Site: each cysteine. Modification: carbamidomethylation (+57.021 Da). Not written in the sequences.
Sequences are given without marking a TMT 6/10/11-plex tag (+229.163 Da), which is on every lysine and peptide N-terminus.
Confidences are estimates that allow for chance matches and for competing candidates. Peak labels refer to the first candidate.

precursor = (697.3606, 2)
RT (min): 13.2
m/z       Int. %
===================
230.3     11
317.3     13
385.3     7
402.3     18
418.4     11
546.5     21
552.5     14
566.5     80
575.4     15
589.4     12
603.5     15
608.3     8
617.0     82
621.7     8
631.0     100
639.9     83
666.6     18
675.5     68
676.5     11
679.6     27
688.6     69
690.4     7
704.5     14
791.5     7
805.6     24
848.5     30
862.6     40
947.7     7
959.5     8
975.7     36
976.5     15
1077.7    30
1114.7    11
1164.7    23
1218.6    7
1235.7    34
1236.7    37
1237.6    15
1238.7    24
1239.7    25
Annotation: 589.4 (y5) | 690.4 (y6 +T) | 791.5 (y7 +T) | 848.5 (y8 +G) | 1077.7 (y10 +TQ) | 317.3 (b1 +S) | 418.4 (b2 +T) | 546.5 (b3 +Q) | 603.5 (b4 +G) | 704.5 (b5 +T) | 805.6 (b6 +T) | 862.6 (b7 +G) | 975.7 (b8 +I) | 566.5 (b9++ +R) | 631.0 (b10++ +E) | 402.3 (y3-NH3) | 959.5 (y9-NH3) | 1114.7 (b9-NH3) | 575.4 (a4) | 947.7 (a8) | 688.6 (precursor-H2O++)
Peptide: STQGTTGIRED (99%)
Elemental formula: C53[13C]4H97N16[15N]O23
Monoisotopic mass: 1392.7048 Da
Precursor mass error: +1.3 ppm
Cleavages seen: 10 of 10
Species: Homo sapiens

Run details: The sample under study is from Homo sapiens. Digested with trypsin. Acquired on Orbitrap Fusion Lumos with CID. Fragment m/z values are accurate only to about 0.5.